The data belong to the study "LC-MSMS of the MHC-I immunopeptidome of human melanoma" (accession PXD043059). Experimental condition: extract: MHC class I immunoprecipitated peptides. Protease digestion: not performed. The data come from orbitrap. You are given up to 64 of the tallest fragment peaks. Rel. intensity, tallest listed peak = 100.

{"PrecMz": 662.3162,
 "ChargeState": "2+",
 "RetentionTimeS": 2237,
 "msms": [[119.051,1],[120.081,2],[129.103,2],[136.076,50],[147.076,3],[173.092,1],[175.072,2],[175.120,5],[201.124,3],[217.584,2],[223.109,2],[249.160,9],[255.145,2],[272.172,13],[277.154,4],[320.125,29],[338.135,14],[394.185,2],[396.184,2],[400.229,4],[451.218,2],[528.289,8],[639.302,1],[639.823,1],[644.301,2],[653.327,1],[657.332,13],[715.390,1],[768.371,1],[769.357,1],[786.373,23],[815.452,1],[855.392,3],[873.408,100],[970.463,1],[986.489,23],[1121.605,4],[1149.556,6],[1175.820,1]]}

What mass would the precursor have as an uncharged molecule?
1322.618 Da, from (m/z − 1.00728) × 2.

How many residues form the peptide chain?
Its length is 11 residues.

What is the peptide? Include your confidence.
{"SSYLSEEQQPR": "almost certain"}

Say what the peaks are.
873.408 is y7 | 136.076 is imm(Y) | 320.125 is b3-H2O | 986.489 is y8 | 786.373 is y6 | 338.135 is b3 | 657.332 is y5 | 272.172 is y2 | 249.160 is internal-YL-CO | 528.289 is y4 | 1149.556 is y9 | 175.120 is y1 | 400.229 is y3 | 277.154 is internal-YL | 855.392 is y7-H2O | 201.124 is internal-LS | 147.076 is a2 | 255.145 is y2-NH3 | 451.218 is b4 | 175.072 is b2 | 768.371 is y6-H2O

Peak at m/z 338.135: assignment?
The signal at m/z 338.135 corresponds to b3, namely the first 3 residues (SSY), charge 1+.

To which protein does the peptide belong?
Protein prune homolog 2 (PRUNE2, Q8WUY3), residues 280 to 290.